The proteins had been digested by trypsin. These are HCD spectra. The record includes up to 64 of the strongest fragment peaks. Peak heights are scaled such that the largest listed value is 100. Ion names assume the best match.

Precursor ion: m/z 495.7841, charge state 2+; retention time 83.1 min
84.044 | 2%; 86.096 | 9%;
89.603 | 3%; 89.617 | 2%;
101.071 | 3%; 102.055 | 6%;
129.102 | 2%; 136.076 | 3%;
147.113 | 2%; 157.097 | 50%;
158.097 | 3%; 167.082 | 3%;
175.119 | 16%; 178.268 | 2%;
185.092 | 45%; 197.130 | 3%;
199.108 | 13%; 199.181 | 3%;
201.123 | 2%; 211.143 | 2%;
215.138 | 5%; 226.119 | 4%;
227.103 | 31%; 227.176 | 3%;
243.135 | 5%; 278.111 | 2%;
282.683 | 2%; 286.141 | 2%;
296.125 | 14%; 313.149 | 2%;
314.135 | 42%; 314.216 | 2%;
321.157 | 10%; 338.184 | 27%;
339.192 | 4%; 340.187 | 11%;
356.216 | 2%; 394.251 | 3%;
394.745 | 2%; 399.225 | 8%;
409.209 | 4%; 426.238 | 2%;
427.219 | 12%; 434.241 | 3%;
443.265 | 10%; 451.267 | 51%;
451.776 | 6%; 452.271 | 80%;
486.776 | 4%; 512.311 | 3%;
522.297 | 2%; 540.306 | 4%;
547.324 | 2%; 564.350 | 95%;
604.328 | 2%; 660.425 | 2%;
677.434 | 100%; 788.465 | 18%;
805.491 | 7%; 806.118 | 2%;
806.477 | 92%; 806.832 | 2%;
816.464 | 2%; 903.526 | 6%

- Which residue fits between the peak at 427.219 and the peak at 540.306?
  The gap amounts to 113.087; the matching residue is leucine or isoleucine (L/I) at residue mass 113.084.

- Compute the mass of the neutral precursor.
  989.554 Da, calculated as (m/z − 1.00728) × 2.

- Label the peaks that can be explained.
  175.119 (y1 +R), 338.184 (y2 +Y), 451.267 (y3 +I), 564.350 (y4 +L), 282.683 (y4^2+), 677.434 (y5 +L), 806.477 (y6 +Q[Deamidated]), 903.526 (y7 +P), 452.271 (y7^2+), 185.092 (b2 +SP), 314.135 (b3 +Q[Deamidated]), 427.219 (b4 +L), 540.306 (b5 +L), 321.157 (y2-NH3), 434.241 (y3-NH3), 547.324 (y4-NH3), 167.082 (b2-H2O), 296.125 (b3-H2O), 409.209 (b4-H2O), 522.297 (b5-H2O), 157.097 (a2), 286.141 (a3), 399.225 (a4), 512.311 (a5), 486.776 (prec-H2O^2+), 199.108 (int. PQ[Deamidated]-CO), 199.181 (int. LL-CO), 215.138 (int. Q[Deamidated]L-CO), 227.103 (int. PQ[Deamidated]), 227.176 (int. LL), 243.135 (int. Q[Deamidated]L), 340.187 (int. PQ[Deamidated]L), 356.216 (int. Q[Deamidated]LL), 86.096 (imm(L/I)), 136.076 (imm(Y))

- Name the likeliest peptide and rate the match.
  SPQ[Deamidated]LLIYR (85%); else SPQ[Deamidated]ILIYR (15%)

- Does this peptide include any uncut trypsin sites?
  No missed sites.

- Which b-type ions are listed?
  b2, b3, b4 and b5.

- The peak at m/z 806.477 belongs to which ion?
  Identity of m/z 806.477: y6 - the last 6 residues (QLLIYR), charge 1+.